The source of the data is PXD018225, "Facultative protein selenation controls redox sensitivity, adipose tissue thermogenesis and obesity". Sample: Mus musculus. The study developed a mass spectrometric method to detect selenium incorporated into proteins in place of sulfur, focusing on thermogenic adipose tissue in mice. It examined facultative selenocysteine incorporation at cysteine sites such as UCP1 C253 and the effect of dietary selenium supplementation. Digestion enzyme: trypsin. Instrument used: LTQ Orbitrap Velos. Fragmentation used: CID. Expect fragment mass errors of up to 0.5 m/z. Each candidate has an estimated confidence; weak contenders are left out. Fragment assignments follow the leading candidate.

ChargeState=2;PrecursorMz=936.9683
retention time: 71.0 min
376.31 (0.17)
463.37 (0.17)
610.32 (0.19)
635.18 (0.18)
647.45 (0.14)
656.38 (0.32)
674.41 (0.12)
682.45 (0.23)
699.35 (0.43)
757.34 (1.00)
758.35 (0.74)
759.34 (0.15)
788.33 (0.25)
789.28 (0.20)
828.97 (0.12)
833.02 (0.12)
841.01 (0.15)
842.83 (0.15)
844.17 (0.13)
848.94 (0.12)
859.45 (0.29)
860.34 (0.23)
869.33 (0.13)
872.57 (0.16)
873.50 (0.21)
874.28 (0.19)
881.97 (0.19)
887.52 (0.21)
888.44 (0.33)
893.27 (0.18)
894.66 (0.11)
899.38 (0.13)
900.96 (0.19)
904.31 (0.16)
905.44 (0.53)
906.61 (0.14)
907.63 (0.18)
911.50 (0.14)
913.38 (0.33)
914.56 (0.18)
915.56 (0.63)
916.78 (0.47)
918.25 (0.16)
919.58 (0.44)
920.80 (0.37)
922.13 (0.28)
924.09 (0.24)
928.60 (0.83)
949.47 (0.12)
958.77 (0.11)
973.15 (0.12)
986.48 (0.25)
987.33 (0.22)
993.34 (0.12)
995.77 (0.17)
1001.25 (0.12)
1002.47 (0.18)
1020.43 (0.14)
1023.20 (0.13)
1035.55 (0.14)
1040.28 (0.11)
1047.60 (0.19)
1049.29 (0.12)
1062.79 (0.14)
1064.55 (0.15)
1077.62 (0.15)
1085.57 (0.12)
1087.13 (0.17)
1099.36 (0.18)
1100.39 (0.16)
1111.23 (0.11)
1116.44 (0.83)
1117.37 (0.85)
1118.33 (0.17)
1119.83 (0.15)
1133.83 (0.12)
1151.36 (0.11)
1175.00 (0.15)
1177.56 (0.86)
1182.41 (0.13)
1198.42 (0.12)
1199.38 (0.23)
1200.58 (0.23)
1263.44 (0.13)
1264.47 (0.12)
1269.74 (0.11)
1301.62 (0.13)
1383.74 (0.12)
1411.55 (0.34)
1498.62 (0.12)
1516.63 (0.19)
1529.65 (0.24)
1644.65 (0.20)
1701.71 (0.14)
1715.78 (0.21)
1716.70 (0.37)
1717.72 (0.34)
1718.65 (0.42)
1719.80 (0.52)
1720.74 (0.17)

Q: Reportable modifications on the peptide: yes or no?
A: Yes, a TMT 6/10/11-plex tag on the N-terminus, N-ethylmaleimide on C2 and a TMT 6/10/11-plex tag on K11.

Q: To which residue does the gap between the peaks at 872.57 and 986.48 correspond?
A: Gap: 113.91 | Match: asparagine (N) | Residue mass: 114.04

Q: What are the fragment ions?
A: y1 376.31, y2 463.37, y3 610.32, b3-H2O 656.38, b3 674.41, y4 757.34, b4 788.33, b5-H2O 869.33, y5 872.57, b5 887.52, y6 986.48, b6 1001.25, y7 1085.57, b7-NH3 1099.36, b7 1116.44, b8 1263.44, b8 M+1 1264.47

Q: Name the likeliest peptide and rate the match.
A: (tmt)-DC(nem)TNVNDFFSK(tmt) (confidence 0.99)

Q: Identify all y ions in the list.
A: y1, y2, y3, y4, y5, y6 and y7.